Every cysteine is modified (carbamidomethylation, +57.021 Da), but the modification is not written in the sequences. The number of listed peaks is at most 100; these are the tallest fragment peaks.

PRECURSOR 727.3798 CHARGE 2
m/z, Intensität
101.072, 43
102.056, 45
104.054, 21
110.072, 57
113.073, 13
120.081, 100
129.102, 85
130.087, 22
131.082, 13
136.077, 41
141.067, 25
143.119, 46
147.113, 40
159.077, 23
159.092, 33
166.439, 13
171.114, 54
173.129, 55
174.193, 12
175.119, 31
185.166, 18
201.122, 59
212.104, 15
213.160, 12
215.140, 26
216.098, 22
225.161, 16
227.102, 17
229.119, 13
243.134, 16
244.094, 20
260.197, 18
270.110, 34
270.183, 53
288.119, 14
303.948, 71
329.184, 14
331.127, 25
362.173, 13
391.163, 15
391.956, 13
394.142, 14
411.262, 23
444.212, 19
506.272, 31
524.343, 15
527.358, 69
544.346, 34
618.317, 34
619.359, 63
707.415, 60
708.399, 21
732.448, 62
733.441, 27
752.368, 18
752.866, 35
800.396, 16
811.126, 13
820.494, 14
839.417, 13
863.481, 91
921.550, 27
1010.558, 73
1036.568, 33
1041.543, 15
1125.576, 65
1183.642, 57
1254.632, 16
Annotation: 101.07 imm(Q) | 104.05 imm(M) | 120.08 imm(F) | 159.09 imm(W) | 173.13 a2 | 175.12 y1 | 201.12 b2 | 329.18 b3 | 331.13 int SQD | 391.16 int QDF | 394.14 int DFM | 444.21 b4 | 506.27 y3 | 618.32 y9-H2O^2+ | 619.36 y4 | 732.45 y5 | 863.48 y6 | 1010.56 y7 | 1125.58 y8
Possible identities:
- LSQDFMILW[+31.9898]LR	fairly high
Formula: C67H104N16O18S
Calculated monoisotopic mass: 1452.7435 Da
Mass error: +1.0 ppm
Cleavages seen: 8 of 10
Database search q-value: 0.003
Protein's organism: Mus musculus
Precursor neutral mass: 1452.745 Da
Stretches of unproven order: L1-S2, W9-L10

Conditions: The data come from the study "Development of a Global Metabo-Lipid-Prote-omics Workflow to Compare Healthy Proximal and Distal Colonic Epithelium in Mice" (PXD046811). organism=Mus musculus. Proteins were cut into peptides with trypsin. How were the spectra acquired? On Q Exactive HF-X, using HCD.